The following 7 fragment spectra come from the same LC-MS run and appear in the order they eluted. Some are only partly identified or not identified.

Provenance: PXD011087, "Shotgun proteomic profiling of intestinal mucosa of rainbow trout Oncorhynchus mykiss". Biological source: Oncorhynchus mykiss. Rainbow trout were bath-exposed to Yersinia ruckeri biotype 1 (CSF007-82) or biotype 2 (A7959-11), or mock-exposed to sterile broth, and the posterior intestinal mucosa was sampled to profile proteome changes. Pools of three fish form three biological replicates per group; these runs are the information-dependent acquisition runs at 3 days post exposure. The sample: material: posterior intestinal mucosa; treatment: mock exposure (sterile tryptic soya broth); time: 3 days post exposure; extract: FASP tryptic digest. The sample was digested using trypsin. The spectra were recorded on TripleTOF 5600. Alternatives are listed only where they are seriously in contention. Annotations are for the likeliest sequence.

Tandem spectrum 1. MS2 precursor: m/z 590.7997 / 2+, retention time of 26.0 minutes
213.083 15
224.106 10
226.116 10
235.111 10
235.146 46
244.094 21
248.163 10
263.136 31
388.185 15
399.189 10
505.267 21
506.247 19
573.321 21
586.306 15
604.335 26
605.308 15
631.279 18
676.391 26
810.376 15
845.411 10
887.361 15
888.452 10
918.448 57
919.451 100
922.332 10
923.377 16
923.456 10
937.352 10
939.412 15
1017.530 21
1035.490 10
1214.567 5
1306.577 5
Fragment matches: no ion series assigned
Peptide call: unidentified
Neutral mass: 1179.585 Da

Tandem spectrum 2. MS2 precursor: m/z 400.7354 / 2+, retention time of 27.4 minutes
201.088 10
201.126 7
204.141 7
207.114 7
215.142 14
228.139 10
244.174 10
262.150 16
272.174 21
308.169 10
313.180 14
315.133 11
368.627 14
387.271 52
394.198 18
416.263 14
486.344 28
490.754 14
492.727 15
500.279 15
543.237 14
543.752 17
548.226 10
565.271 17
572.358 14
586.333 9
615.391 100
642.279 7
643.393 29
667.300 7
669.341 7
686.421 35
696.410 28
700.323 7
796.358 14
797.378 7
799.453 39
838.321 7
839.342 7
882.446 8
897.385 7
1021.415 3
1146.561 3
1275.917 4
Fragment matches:
b3 315.13
y3 387.27
y4 486.34
y5 615.39
y6 686.42
Peptide call: NAEVLVR, 0.75; something else, 0.25
Neutral mass: 799.456 Da

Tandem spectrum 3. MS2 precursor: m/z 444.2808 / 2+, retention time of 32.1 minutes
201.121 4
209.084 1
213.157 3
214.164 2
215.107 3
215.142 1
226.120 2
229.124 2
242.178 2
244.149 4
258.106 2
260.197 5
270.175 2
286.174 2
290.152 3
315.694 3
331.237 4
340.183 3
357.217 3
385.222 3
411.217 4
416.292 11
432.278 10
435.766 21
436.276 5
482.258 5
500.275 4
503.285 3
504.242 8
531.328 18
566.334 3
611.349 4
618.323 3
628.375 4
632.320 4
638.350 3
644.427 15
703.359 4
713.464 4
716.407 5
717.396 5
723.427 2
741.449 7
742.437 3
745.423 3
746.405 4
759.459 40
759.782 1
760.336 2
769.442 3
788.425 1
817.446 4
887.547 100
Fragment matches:
b2-H2O 226.12
y2 260.20
int. TAL 286.17
y3 331.24
b3-NH3 340.18
b3 357.22
y4 432.28
prec-NH3++ 435.77
b6-NH3 611.35
b6 628.38
y6 644.43
b7-H2O 723.43
b7 741.45
y7-NH3 742.44
y7 759.46
Peptide call: KDLVTALK, 0.95
Elemental formula: C40H74N10O12; Bond coverage: 7 of 7; Neutral mass: 886.547 Da

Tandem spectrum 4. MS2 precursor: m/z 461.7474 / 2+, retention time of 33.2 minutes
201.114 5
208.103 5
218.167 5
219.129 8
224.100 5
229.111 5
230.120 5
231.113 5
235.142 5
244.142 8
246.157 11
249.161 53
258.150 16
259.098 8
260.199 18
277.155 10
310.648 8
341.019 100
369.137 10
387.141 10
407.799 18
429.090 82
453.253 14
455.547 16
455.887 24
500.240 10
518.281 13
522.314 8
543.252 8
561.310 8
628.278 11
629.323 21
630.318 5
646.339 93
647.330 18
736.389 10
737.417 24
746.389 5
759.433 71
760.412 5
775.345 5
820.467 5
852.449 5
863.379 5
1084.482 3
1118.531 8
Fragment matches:
a2 249.16
y2 260.20
b2 277.16
int. LQEE 500.24
y4 518.28
y5-NH3 629.32
y5 646.34
y6 759.43
Peptide call: YLQEELK, 0.65; something else, 0.35
Neutral mass: 921.480 Da

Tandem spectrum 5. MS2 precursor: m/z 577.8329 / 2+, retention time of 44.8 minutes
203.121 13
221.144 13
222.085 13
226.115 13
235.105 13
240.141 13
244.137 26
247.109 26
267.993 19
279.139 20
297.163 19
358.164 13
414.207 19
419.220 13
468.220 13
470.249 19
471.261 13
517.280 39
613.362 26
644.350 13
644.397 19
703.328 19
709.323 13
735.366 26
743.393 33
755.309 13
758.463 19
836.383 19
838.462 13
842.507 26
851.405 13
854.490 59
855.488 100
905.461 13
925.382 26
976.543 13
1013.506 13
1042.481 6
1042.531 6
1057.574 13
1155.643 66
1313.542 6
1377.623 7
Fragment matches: no ion series assigned
Peptide call: unassigned
Neutral mass: 1153.651 Da

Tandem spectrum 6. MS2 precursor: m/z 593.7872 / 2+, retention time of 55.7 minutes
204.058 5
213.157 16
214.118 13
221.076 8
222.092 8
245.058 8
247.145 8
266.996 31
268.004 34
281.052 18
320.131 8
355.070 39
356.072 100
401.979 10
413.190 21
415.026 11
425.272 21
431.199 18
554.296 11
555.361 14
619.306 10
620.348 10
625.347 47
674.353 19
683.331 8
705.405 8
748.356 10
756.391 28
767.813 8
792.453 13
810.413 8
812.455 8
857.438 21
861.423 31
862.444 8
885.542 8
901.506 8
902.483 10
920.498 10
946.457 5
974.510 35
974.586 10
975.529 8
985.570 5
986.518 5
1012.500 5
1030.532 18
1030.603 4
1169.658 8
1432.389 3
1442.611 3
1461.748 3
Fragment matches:
b4-H2O 413.19
b4 431.20
y5 625.35
y6 756.39
y7 857.44
Peptide call: [Gln->pyro-Glu]-QAFTMAEHLR, 0.90
Elemental formula: C52H79N15O15S; Bond coverage: 3 of 9; Neutral mass: 1185.560 Da

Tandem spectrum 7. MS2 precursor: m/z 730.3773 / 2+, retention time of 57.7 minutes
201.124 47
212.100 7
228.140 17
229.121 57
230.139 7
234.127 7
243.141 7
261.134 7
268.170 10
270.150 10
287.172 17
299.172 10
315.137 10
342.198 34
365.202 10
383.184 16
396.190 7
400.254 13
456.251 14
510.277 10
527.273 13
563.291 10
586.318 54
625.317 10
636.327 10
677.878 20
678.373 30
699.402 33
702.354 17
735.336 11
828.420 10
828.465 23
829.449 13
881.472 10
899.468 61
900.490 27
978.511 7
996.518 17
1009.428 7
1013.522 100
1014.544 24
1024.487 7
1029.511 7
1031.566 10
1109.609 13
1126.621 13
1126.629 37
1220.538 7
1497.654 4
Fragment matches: no ion series assigned
Peptide call: unknown
Neutral mass: 1458.740 Da